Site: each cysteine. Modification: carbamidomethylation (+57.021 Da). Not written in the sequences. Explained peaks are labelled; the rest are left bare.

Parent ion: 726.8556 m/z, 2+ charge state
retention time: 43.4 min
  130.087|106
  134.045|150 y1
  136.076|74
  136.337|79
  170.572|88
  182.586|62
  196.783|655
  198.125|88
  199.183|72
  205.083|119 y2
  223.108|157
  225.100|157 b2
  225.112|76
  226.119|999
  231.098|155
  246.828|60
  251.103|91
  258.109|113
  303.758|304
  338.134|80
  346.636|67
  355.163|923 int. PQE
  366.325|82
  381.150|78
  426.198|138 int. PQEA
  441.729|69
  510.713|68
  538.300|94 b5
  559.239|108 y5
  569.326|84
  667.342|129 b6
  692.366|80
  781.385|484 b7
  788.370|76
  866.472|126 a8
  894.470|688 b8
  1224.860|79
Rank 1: HSTVLENLPQEAD (prob. 0.99)
Elemental formula: C61H97N17O24; Mass error: +5.1 ppm; Share of listed intensity explained: 44%; Bond coverage: 7 of 12; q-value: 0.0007; Precursor neutral mass: 1451.697 Da; Stretches of unproven order: H1-S2, T3-L5, P9-E11

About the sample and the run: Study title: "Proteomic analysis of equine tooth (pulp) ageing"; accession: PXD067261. In terms of species, the sample is from Equus caballus. Label-free proteomics of horse cheek tooth dental pulp to characterise protein changes with ageing and dental disease. Teeth came from mature adult, old healthy and diseased (apical infection) horses, with old healthy teeth as age-matched controls for disease. Recorded for this sample: material: dental pulp of cheek tooth; extract: guanidine hydrochloride extract. Proteins were cut into peptides with trypsin. Instrument for these spectra: Q Exactive HF.